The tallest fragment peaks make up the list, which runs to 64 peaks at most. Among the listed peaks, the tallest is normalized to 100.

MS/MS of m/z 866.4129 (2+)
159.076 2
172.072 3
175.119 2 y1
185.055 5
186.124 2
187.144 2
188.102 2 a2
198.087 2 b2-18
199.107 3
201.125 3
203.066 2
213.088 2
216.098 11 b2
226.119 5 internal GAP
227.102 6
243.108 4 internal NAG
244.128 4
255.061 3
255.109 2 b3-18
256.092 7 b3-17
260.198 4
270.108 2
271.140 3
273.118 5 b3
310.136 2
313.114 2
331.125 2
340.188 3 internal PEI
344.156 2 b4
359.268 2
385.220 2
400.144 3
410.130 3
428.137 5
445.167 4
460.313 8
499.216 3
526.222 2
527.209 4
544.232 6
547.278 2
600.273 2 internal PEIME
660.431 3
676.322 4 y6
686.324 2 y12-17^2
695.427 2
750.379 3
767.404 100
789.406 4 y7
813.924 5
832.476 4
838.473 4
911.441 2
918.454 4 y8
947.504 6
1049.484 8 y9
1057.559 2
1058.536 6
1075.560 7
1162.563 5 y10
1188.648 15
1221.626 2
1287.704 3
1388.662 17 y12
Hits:
  NTGAPEIMEINAGVC[Carbamidomethyl]R (99%)
Elemental formula: C70H118N22O25S2
Calculated monoisotopic mass: 1730.8080 Da
Mass error: +1.9 ppm
Explained intensity: 26%
Cleavages seen: 9 of 15
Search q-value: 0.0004
Source protein: Pyrimidine/purine nucleoside phosphorylase (ppnP, Q1LJA2)
Protein positions: 47-62
Peptide ends: one end was not made by the enzyme

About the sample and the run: Sample source (organism): Cupriavidus metallidurans CH34. Sample details: medium: Tris-buffered mineral salt medium with sodium gluconate. Protease: trypsin. Instrument and fragmentation method: Orbitrap Exploris 480, HCD.